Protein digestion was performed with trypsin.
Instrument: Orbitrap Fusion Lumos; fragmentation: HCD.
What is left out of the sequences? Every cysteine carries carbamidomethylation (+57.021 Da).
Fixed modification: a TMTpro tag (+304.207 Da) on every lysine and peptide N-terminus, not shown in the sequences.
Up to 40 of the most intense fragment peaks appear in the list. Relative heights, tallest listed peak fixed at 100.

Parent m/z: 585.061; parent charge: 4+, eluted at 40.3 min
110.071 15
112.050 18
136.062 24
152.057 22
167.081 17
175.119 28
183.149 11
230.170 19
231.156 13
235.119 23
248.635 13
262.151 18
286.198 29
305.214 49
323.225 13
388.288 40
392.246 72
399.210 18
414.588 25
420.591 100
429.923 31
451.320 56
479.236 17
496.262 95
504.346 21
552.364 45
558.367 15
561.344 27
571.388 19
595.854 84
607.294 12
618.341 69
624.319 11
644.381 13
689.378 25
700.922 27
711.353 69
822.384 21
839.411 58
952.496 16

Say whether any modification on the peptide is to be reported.
Yes - phosphorylation on S6.

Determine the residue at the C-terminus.
Arginine, written R.

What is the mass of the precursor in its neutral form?
Applying (m/z − 1.00728) × 4 yields 2336.215 Da.

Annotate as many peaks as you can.
110.07 = immonium H, 175.12 = y1, 235.12 = internal PH, 248.64 = y4 2+, 262.15 = y2, 305.21 = cleaved tag, 392.25 = b1, 399.21 = y3, 479.24 = y4-NH3, 496.26 = y4, 504.35 = internal AK, 561.34 = b5 2+, 595.85 = b6-H3PO4 2+, 607.29 = y5-NH3, 618.34 = b3, 624.32 = y5, 644.38 = b7-H3PO4 2+, 689.38 = b4, 700.92 = b8-H3PO4 2+, 711.35 = y6, 822.38 = y7-NH3, 839.41 = y7, 952.50 = y8

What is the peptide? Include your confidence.
  SPEAKS[+79.9663]PLQSQPHSR (0.99)

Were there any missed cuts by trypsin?
Missed cleavages: 1; C-terminal to K5.